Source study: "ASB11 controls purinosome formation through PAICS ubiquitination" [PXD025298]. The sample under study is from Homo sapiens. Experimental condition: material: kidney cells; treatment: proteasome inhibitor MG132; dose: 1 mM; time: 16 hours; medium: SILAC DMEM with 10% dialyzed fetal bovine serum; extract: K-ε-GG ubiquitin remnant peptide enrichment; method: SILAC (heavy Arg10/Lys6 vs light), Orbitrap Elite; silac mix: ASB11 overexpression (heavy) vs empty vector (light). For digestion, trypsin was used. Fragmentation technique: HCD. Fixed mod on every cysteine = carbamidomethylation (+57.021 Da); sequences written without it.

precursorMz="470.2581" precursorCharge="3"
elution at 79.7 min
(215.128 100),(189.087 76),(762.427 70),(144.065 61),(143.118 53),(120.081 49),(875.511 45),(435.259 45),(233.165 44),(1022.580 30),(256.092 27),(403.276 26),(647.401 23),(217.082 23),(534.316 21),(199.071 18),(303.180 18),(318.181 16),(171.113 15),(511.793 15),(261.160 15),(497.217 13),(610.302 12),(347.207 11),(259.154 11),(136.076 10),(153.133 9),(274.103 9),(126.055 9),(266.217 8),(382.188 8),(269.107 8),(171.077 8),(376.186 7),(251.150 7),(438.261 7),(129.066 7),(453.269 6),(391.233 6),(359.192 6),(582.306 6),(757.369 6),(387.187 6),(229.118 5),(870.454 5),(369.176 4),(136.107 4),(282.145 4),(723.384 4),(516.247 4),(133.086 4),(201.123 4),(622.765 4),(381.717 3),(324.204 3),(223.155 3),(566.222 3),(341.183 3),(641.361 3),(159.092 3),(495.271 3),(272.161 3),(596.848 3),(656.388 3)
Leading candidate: DTGIFLDLMHLK(+6) (confidence 99%)
Elemental formula: C58[13C]6H103N15O18S
Calculated monoisotopic mass: 1407.7528 Da
Precursor error: -0.2 ppm
Intensity explained: 66%
Bonds covered: 10 of 11
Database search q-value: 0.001
Organism: Homo sapiens
Precursor neutral mass: 1407.752 Da
Fragment assignments:
(215.128 100) = ?,(189.087 76) = a2+,(762.427 70) = y6+,(144.065 61) = ?,(143.118 53) = internal GI-CO,(120.081 49) = imm F,(875.511 45) = y7+,(435.259 45) = ?,(233.165 44) = internal IF-CO,(1022.580 30) = y8+,(256.092 27) = b3-H2O+,(403.276 26) = y3+,(647.401 23) = y5+,(217.082 23) = b2+,(534.316 21) = y4+,(199.071 18) = b2-H2O+,(303.180 18) = ?,(318.181 16) = internal GIF,(171.113 15) = internal GI,(511.793 15) = y8++,(261.160 15) = internal IF,(497.217 13) = internal DLMH,(610.302 12) = ?,(347.207 11) = ?,(259.154 11) = ?,(136.076 10) = ?,(153.133 9) = y1+,(274.103 9) = b3+,(126.055 9) = ?,(266.217 8) = y2+,(382.188 8) = internal LMH,(269.107 8) = internal MH,(171.077 8) = ?,(376.186 7) = internal FLD,(251.150 7) = internal HL,(438.261 7) = y7++,(129.066 7) = ?,(453.269 6) = ?,(391.233 6) = ?,(359.192 6) = a4+,(582.306 6) = ?,(757.369 6) = ?,(387.187 6) = b4+,(229.118 5) = internal LD,(870.454 5) = ?,(369.176 4) = b4-H2O+,(136.107 4) = y1-NH3+,(282.145 4) = ?,(723.384 4) = ?,(516.247 4) = b5-H2O+,(133.086 4) = ?,(201.123 4) = internal LD-CO,(622.765 4) = ?,(381.717 3) = y6++,(324.204 3) = y5++,(223.155 3) = internal HL-CO,(566.222 3) = ?,(341.183 3) = ?,(641.361 3) = ?,(159.092 3) = ?,(495.271 3) = internal LMHL,(272.161 3) = internal TGI,(596.848 3) = y10++,(656.388 3) = ?